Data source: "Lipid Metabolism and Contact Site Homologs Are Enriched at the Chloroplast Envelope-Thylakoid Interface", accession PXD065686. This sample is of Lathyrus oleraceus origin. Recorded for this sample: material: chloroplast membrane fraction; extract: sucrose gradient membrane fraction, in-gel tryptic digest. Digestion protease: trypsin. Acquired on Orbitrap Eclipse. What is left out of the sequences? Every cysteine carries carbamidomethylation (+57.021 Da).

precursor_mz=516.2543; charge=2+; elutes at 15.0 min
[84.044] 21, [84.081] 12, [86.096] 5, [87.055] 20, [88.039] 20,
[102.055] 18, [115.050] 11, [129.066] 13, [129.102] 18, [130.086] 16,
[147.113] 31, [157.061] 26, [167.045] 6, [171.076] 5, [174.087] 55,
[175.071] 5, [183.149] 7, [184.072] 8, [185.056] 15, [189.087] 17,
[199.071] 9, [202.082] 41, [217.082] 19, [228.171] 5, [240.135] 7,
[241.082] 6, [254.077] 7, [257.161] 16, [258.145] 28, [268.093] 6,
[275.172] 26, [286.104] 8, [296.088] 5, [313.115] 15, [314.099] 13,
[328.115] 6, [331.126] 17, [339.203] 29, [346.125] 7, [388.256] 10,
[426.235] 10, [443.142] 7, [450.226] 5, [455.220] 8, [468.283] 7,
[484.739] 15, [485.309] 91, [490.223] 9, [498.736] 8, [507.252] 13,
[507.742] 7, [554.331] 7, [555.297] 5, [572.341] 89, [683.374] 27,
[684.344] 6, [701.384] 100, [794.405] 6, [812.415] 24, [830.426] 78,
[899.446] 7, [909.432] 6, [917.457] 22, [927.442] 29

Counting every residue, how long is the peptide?
9 residues in total.

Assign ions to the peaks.
imm. E-H2O (84.044); imm. K-NH3 (84.081); imm. L/I (86.096); a_1 (87.055); imm. E (102.055); y_1-H2O (129.102); y_1-NH3 (130.086); y_1 (147.113); a_2 (174.087); b_2-H2O (184.072); b_2-NH3 (185.056); internal-SE-CO (189.087); internal-SE-H2O (199.071); b_2 (202.082); internal-SE (217.082); y_2-H2O (257.161); y_2-NH3 (258.145); y_2 (275.172); b_3-H2O (313.115); b_3-NH3 (314.099); internal-SEE-H2O (328.115); b_3 (331.126); internal-PLQ (339.203); internal-SEE (346.125); y_3 (388.256); internal-SPLQ (426.235); b_4-NH3 (443.142); y_8-H2O++ (450.226); y_4-NH3 (468.283); y_4 (485.309); parent-H2O++ (507.252); parent-NH3++ (507.742); y_5-H2O (554.331); y_5 (572.341); y_6-H2O (683.374); y_6 (701.384); y_7-H2O (812.415); y_7 (830.426); y_8-H2O (899.446); y_8 (917.457)

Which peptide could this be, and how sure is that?
NSEESPLQK, probability 99%

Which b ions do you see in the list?
b2 and b3.

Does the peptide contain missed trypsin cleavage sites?
No.

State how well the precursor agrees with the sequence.
That is an error of +0.9 ppm, since the calculated m/z is 516.2538.

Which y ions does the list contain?
y1, y2, y3, y4, y5, y6, y7 and y8.